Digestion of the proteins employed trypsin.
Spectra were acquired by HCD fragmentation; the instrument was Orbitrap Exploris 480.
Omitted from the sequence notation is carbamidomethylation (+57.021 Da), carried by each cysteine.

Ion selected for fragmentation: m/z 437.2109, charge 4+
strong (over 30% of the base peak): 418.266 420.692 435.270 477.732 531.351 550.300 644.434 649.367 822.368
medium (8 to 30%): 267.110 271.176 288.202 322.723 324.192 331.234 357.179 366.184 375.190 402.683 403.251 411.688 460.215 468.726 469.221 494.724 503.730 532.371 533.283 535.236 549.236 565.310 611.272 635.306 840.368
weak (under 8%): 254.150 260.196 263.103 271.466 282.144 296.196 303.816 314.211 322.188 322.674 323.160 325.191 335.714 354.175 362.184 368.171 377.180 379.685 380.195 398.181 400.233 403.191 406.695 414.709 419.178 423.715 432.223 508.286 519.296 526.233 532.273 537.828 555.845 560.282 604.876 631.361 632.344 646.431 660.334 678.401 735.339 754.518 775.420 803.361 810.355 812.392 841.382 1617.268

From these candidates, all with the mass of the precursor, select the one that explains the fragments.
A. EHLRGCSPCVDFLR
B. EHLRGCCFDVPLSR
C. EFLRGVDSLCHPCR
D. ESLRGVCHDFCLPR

A
Matched b and y ion counts: 12 for A, 3 for B, 0 for C and 0 for D.

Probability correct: 0.99
Peak labels: 263.103 = int(DF), 267.110 = b2, 271.176 = y2-17, 288.202 = y2, 325.191 = y5^2, 362.184 = b3-18, 368.171 = b6-18^2, 377.180 = b6^2, 380.195 = b3, 411.688 = b7-18^2, 420.692 = b7^2, 435.270 = y3, 460.215 = b8-18^2, 469.221 = b8^2, 549.236 = b9^2, 550.300 = y4, 631.361 = y5-18, 632.344 = y5-17, 649.367 = y5, 735.339 = b6-18, 822.368 = b7-18, 840.368 = b7